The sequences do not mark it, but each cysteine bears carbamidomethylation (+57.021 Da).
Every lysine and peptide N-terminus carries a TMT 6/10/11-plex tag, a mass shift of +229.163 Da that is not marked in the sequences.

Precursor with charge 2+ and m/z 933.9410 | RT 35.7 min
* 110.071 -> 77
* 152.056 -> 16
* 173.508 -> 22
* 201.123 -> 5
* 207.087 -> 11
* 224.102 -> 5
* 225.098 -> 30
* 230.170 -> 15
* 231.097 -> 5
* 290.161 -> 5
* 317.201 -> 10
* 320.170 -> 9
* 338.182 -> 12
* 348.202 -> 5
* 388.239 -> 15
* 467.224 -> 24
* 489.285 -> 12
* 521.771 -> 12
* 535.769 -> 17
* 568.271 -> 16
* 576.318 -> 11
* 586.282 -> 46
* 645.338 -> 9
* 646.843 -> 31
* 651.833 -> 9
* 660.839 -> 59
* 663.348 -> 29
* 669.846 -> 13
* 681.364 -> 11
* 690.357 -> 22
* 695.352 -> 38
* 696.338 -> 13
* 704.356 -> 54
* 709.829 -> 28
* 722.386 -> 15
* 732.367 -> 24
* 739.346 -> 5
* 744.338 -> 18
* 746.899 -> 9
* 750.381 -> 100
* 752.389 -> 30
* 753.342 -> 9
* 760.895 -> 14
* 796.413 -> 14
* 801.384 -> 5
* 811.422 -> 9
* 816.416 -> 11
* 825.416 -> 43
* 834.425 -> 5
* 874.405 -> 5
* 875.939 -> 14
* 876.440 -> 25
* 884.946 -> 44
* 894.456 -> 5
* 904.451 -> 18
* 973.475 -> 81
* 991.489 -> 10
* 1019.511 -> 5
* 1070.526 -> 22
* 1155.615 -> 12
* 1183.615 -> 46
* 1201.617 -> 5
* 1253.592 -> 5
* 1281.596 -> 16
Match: SATSSSPGS(ph)PLHSLET, probability 50% / SATSSSPGS(ph)PIHSLET, probability 50%
I/L variants: identical fragment masses.
Ion assignments, assuming the first: 586.282 is y5, 796.413 is y7, 317.201 is b1, 388.239 is b2, 489.285 is b3, 576.318 is b4, 663.348 is b5, 750.381 is b6, 904.451 is b8, 1281.596 is b11, 709.829 is b12^2, 753.342 is b13^2, 874.405 is b15^2, 231.097 is y2-18, 568.271 is y5-18, 1019.511 is y10-98, 645.338 is b5-18, 732.367 is b6-18, 973.475 is b9-98, 1070.526 is b10-98, 1183.615 is b11-98, 660.839 is b12-98^2, 704.356 is b13-98^2, 744.338 is b13-18^2, 760.895 is b14-98^2, 825.416 is b15-98^2, 722.386 is a6, 1253.592 is a11, 884.946 is precursor-98^2, 201.123 is internal-SL, 207.087 is internal-HS-18, 225.098 is internal-HS, 320.170 is internal-LHS-18, 338.182 is internal-LHS, 348.202 is internal-PLH, 467.224 is internal-HSLE, 110.071 is immonium H, 230.170 is whole tag

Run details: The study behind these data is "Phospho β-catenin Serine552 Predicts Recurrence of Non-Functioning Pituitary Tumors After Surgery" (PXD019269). Taxon: Homo sapiens. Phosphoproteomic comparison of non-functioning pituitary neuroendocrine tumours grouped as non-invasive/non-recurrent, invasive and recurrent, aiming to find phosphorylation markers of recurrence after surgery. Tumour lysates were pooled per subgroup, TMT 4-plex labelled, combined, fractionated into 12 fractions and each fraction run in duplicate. Sample details: material: pituitary tumour tissue; clinical group: non-functioning pituitary tumour; extract: TiO2 phosphopeptide enrichment; tmt channels: non-invasive/non-recurrent (126), invasive (127, 129), recurrent (130); fraction: bRPLC fraction 4. The protein sample was treated with trypsin for digestion. Spectra were recorded on LTQ Orbitrap using HCD fragmentation.